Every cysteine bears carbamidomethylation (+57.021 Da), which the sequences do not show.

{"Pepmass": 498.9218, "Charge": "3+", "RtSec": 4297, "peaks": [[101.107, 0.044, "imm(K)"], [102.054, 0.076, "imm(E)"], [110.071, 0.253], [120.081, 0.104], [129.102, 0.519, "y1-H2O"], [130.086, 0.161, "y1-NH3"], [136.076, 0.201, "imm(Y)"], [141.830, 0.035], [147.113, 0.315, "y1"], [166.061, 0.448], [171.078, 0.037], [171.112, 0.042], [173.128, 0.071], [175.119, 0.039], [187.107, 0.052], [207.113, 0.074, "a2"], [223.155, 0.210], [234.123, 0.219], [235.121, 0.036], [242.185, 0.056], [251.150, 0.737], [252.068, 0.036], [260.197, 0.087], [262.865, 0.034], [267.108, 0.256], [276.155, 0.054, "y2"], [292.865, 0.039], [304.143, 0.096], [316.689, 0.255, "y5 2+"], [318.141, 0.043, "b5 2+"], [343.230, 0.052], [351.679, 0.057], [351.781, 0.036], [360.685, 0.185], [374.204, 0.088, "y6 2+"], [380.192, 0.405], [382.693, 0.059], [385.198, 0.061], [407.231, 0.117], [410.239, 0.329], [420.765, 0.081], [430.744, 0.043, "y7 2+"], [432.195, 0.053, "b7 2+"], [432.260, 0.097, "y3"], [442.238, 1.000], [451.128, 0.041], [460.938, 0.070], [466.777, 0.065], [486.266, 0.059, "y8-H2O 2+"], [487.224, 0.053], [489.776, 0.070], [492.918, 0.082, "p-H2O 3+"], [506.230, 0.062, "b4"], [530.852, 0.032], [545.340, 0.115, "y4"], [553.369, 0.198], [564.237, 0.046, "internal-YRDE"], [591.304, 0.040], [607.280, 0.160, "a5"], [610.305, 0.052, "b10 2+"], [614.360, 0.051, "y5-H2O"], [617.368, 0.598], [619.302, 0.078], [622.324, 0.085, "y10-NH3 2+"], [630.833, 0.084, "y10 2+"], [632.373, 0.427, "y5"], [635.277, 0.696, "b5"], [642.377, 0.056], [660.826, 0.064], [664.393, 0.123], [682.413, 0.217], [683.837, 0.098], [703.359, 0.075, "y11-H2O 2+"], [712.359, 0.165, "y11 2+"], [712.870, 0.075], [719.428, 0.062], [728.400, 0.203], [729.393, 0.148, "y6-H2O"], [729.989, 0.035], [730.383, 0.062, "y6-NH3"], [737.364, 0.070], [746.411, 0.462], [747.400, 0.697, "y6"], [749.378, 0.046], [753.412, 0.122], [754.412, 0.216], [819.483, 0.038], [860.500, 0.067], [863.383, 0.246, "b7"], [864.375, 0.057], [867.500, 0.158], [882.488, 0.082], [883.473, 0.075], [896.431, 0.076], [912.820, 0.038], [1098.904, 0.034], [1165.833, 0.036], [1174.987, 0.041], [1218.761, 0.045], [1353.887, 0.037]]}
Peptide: AYRDELDSLREK
Probability correct: 99%
Runners-up: none close
Mods: none; Formula: C63H103N19O23; Precursor error: -2.6 ppm; Intensity explained: 37%; Cleavages seen: 10 of 11; Protein match: Protein Daple (CCDC88C, Q9P219); Species: Homo sapiens; Observed mass: 1493.744 Da; Residues the ladder does not order: R3-D4

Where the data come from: The sample under study is from Homo sapiens. Protein cleavage by trypsin. The fragmentation method was HCD.